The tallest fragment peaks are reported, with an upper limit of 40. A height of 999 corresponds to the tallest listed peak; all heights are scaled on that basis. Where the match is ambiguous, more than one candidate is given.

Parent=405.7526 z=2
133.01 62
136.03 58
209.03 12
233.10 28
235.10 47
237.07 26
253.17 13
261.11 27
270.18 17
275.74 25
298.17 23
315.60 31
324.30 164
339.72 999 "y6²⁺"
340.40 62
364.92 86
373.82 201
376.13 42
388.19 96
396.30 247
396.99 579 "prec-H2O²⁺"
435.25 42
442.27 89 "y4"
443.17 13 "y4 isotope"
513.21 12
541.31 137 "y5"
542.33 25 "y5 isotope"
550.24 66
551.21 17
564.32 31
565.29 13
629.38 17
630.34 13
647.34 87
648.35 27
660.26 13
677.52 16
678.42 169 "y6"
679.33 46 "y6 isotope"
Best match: K[Label:2H(4)]HVGGFR[Label:13C(6)] (prob. 98%)
Theoretical neutral mass: 809.4905 Da | Mass error: +0.1 ppm | Explained intensity: 56% | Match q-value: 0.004 | From protein: Sorting nexin-33 (SNX33, Q8WV41) | Residues: 405-411 | Species: Homo sapiens | Precursor neutral mass: 809.491 Da

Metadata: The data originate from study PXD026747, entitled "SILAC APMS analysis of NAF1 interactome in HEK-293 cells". Sample organism: Homo sapiens. The sample: strain: Flp-In T-REx 293; material: cells; time: 3 h induction. The proteins underwent trypsin digestion. Mass spectrometer used: LTQ Orbitrap Elite. Fragment masses are of low resolution, good to about 0.5 m/z.